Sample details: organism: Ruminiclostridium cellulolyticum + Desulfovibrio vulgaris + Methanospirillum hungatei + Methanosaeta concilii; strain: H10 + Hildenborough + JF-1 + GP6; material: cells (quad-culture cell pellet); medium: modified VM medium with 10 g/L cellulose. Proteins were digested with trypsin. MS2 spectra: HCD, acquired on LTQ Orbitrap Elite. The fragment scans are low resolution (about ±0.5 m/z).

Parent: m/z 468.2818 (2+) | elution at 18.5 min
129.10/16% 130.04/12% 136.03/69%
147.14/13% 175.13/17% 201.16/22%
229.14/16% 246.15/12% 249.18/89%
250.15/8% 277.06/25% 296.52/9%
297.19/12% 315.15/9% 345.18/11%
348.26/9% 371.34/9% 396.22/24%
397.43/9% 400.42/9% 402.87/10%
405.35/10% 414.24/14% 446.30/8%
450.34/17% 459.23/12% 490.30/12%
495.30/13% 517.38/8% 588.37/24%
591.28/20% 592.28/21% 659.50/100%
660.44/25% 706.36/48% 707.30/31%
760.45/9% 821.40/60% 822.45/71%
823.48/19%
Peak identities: 147.14 [y1]; 246.15 [y2]; 345.18 [y3]; 446.30 [y4]; 517.38 [y5]; 588.37 [y6]; 659.50 [y7]; 822.45 [y8]; 277.06 [b2]; 348.26 [b3]; 490.30 [b5]; 591.28 [b6]; 129.10 [y1-H2O]; 229.14 [y2-NH3]; 249.18 [a2]; 459.23 [prec-H2O^2+]; 136.03 [imm. Y]; 660.44 [y7 isotope]; 823.48 [y8 isotope]
Match: LYAAATVVK
Est. probability: 0.99
Modified residues: none
Molecular formula: C44H74N10O12
Calculated mass: 934.5488 Da
Precursor error: +0.3 ppm
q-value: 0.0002
Precursor neutral mass: 934.549 Da
Order not shown by the fragments: none